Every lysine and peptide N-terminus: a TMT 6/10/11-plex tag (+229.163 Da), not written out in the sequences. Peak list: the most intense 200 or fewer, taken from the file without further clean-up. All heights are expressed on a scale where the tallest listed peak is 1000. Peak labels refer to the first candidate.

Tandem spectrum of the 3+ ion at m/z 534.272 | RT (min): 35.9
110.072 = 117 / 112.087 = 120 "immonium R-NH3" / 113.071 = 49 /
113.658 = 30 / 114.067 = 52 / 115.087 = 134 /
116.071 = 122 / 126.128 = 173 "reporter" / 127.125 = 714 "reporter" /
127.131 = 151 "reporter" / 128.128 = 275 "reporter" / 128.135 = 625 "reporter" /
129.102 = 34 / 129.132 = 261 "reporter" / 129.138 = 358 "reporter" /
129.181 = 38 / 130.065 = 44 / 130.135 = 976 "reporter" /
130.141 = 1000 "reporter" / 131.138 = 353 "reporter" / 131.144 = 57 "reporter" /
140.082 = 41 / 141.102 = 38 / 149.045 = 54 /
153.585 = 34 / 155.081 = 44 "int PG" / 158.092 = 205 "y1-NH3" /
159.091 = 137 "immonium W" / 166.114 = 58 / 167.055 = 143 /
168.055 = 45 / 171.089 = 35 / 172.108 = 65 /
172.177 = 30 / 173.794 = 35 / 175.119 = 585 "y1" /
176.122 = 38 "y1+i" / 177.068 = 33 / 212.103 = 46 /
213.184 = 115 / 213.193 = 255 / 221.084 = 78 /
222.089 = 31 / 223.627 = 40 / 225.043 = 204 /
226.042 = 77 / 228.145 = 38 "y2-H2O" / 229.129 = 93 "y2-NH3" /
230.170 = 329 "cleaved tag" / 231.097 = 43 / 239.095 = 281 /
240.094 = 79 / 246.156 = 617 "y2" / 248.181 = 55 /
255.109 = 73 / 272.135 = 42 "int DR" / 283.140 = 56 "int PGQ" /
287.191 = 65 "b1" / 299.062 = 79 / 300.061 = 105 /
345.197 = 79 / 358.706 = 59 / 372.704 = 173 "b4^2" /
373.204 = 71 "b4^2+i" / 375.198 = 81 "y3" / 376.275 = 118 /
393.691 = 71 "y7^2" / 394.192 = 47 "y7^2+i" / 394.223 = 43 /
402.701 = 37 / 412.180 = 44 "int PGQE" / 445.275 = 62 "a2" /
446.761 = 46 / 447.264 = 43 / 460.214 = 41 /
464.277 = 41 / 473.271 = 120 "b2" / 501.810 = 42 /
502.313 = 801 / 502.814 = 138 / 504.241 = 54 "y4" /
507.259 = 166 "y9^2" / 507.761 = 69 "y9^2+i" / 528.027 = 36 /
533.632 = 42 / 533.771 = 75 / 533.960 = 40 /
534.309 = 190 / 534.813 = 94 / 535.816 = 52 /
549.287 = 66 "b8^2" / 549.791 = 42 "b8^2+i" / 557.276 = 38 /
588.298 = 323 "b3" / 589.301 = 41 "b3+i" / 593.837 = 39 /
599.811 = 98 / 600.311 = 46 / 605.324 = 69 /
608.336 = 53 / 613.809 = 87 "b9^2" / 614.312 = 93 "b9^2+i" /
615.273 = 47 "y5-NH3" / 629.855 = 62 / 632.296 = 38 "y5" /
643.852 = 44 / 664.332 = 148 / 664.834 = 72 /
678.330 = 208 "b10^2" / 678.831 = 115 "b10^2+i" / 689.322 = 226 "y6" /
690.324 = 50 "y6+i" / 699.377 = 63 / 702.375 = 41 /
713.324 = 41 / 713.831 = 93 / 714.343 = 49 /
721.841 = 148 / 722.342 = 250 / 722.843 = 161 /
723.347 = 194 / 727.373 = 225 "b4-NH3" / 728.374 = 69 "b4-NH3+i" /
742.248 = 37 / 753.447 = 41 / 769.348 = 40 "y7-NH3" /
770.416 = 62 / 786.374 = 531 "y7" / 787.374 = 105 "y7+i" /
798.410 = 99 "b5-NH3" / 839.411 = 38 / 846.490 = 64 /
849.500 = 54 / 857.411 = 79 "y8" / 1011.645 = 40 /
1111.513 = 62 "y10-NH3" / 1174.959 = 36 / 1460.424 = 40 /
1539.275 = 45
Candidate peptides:
1. GWDRAPGQEEAR	confident, 99%
Theoretical neutral mass: 1599.7957 Da; Matched intensity: 61%; Cleavages seen: 11 of 11; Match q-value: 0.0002

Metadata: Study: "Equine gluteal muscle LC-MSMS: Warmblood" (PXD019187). Sampled organism(s): Equus caballus. Experimental condition: strain: Warmblood; material: gluteus medius muscle; mixed groups: myofibrillar myopathy and control horses in one TMT10 set; extract: RIPA buffer protein extract, tryptic peptides. Digested with trypsin. Instrument of acquisition: Q Exactive HF.